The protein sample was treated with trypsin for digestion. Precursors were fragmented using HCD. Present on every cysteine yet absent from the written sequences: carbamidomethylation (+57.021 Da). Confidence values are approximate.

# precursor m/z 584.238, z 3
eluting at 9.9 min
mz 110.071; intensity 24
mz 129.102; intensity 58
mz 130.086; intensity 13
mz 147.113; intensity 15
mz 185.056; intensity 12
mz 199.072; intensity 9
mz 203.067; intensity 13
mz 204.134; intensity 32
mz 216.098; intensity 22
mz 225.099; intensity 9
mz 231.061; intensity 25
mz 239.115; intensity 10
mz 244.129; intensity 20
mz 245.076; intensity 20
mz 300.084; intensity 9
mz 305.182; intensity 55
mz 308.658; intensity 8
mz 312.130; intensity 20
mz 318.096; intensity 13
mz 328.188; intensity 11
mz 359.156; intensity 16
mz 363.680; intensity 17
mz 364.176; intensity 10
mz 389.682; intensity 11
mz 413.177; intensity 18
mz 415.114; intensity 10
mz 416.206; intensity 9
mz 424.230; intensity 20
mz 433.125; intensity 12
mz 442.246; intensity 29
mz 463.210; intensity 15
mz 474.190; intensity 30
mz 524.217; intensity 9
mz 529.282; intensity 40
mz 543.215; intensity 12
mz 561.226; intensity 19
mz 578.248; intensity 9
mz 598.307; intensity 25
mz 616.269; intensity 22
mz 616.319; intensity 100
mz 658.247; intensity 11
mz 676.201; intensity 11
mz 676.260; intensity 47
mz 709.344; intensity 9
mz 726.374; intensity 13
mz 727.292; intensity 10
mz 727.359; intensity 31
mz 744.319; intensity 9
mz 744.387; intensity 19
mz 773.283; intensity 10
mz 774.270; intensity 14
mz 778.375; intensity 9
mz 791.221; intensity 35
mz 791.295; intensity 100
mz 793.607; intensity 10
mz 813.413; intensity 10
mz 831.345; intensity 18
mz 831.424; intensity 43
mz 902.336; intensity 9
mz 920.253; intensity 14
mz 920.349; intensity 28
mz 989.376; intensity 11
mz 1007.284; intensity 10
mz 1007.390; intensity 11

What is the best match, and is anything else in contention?
1) KDDDSDDESQSSHTGK (almost certain, 99%)

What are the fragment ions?
616.319 is y6, 129.102 is y1-18, 305.182 is y3, 676.260 is b6, 529.282 is y5, 204.134 is y2, 474.190 is b4, 442.246 is y4, 598.307 is y6-18, 110.071 is Imm-H, 424.230 is y4-18, 312.130 is int(SSH), 244.129 is b2, 561.226 is b5, 363.680 is y7-18(2+), 359.156 is b3, 147.113 is y1, 130.086 is y1-17, 318.096 is int(DDS), 543.215 is b5-18, 433.125 is int(DDDS), 658.247 is b6-18, 364.176 is y7-17(2+), 300.084 is int(DDS-18), 416.206 is y8(2+), 578.248 is precursor-18(3+), 308.658 is y6(2+)

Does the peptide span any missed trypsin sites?
After K1; 1 in total.